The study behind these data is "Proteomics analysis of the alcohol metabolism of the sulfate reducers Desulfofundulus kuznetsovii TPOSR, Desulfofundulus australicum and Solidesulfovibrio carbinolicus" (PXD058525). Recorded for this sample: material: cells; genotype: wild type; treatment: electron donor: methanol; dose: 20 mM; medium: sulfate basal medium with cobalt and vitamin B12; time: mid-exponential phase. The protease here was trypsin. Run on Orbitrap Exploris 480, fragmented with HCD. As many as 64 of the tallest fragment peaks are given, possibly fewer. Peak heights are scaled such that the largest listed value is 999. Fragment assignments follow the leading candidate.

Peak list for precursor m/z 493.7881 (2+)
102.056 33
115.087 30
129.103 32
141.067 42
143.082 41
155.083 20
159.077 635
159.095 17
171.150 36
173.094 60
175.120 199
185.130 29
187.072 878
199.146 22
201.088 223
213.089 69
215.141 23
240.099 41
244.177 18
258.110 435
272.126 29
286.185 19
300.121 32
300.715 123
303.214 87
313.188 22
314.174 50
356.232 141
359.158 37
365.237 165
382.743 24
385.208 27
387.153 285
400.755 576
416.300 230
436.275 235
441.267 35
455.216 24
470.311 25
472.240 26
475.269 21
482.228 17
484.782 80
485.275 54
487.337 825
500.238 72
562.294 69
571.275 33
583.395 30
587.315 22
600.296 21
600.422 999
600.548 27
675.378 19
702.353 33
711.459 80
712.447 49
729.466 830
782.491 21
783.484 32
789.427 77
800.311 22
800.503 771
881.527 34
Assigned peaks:
  416.300 y3
  487.337 y4
  600.422 y5
  300.715 y5^2
  729.466 y6
  365.237 y6^2
  800.503 y7
  400.755 y7^2
  187.072 b2
  258.110 b3
  387.153 b4
  500.238 b5
  571.275 b6
  129.103 y1-H2O
  470.311 y4-NH3
  583.395 y5-NH3
  711.459 y6-H2O
  356.232 y6-H2O^2
  782.491 y7-H2O
  783.484 y7-NH3
  240.099 b3-H2O
  482.228 b5-H2O
  159.077 a2
  359.158 a4
  472.240 a5
  484.782 precursor-H2O^2
  485.275 precursor-NH3^2
  173.094 int(AE-CO)
  185.130 int(LA)
  201.088 int(AE)
  314.174 int(AEL)
  385.208 int(AELA)
  102.056 immonium E
Possible peptides:
1) ADAELARLK (confidence 0.75)